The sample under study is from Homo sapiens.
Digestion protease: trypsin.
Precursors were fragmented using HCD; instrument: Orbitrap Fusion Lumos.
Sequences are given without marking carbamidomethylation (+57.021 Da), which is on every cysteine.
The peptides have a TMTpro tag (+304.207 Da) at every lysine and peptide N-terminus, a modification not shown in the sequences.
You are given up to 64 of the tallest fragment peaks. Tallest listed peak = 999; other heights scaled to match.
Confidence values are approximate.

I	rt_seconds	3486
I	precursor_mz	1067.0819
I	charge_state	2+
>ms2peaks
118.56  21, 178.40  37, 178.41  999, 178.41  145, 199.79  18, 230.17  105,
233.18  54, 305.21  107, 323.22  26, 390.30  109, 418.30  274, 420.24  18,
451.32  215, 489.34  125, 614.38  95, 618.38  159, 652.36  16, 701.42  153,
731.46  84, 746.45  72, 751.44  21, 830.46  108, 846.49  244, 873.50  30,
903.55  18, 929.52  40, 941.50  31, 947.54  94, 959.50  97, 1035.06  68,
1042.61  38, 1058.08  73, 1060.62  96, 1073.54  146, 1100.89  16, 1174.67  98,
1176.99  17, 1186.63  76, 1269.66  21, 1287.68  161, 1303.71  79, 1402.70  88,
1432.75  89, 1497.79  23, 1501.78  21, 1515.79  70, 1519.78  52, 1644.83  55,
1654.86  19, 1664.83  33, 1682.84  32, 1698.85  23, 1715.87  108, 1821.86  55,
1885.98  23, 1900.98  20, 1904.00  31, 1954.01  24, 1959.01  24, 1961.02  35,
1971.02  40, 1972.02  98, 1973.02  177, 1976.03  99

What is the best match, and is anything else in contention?
1) IAELDTLNEESYK (0.99)

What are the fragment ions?
418.30 [b1]; 846.49 [b5]; 451.32 [y1]; 1287.68 [y8]; 618.38 [b3]; 701.42 [y3]; 1073.54 [y6]; 489.34 [b2]; 390.30 [a1]; 1715.87 [y12]; 830.46 [y4]; 305.21 [tag ion]; 1174.67 [b8]; 959.50 [y5]; 1060.62 [b7]; 614.38 [y2]; 947.54 [b6]; 1432.75 [b10]; 1402.70 [y9]; 731.46 [b4]; 1303.71 [b9]; 1186.63 [y7]; 1058.08 [precursor-H2O^2]; 1515.79 [y10]; 1644.83 [y11]; 1519.78 [b11]; 1042.61 [b7-H2O]; 1664.83 [b12-H2O]; 1682.84 [b12]; 941.50 [y5-H2O]; 1497.79 [y10-H2O]; 1698.85 [y12-NH3]; 1501.78 [b11-H2O]; 1269.66 [y8-H2O]; 1654.86 [a12]

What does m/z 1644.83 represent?
You are looking at y11 at m/z 1644.83, which corresponds to the last 11 residues (ELDTLNEESYK), charge 1+.